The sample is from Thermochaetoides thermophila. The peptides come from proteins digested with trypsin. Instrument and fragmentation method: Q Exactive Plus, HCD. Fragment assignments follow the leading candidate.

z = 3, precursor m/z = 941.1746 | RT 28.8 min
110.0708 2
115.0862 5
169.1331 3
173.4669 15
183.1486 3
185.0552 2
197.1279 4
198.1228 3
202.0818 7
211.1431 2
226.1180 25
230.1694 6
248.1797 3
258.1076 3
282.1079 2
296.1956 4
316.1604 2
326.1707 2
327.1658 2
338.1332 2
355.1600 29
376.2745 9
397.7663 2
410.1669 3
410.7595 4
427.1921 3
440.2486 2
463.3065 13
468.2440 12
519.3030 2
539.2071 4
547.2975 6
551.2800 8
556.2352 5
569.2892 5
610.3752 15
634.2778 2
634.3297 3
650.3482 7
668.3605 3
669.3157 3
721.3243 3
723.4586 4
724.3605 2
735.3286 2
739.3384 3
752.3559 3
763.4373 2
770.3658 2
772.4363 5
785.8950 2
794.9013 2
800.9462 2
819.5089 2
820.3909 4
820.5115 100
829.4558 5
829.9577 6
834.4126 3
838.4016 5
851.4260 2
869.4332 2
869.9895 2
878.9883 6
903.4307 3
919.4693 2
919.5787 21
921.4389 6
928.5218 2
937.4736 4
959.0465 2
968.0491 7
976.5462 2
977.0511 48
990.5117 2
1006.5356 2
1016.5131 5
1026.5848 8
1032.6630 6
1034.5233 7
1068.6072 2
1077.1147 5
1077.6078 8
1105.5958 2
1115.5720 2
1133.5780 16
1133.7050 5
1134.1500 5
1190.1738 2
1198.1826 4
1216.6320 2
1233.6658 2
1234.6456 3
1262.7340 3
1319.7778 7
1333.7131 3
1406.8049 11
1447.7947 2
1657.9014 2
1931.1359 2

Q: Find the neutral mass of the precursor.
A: Mass (neutral) 2820.502 Da, computed as (m/z − 1.00728) × 3.

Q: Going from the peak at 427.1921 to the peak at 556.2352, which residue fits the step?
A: The residue mass of glutamate (E) is 129.0426, which matches the gap of 129.0431.

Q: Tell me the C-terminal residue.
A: K, lysine.

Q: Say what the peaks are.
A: imm(H) (110.0708), int VP-CO (169.1331), int PL-CO (183.1486), b2-NH3 (185.0552), int VP (197.1279), int PQ-CO (198.1228), b2 (202.0818), int PL (211.1431), int PQ (226.1180), whole tag (230.1694), int QE (258.1076), b3-NH3 (282.1079), int VPV (296.1956), int PQE (355.1600), y1 (376.2745), b4-NH3 (410.1669), y5++ (410.7595), b4 (427.1921), y2 (463.3065), int PQEL (468.2440), b5-NH3 (539.2071), int PVVGGH (547.2975), b5 (556.2352), int PQELT (569.2892), y3 (610.3752), int PQELTV (668.3605), b6 (669.3157), y4 (723.4586), b7-H2O (752.3559), y12-H2O++ (763.4373), b7 (770.3658), y12++ (772.4363), y13++ (800.9462), y5 (820.5115), y14++ (829.4558), y14++ isotope (829.9577), b8-H2O (851.4260), b8 (869.4332), y15-H2O++ (869.9895), y15++ (878.9883), y6 (919.5787), y16++ (928.5218), y17-H2O++ (968.0491), y17++ (977.0511), y18++ (1026.5848), y7 (1032.6630), y19++ (1077.1147), y19++ isotope (1077.6078), y8 (1133.7050), y21++ (1198.1826), y10 (1319.7778), y11 (1406.8049), y14 (1657.9014)

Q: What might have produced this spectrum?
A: SNPQELTVPVVGGHSGETIVPLFSK(+229.16), probability 0.99

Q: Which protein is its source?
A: Malate dehydrogenase (CTHT_0070260, G0SHJ7, Chaetomium thermophilum), residues 166 to 190.

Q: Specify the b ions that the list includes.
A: b2, b4, b5, b6, b7 and b8.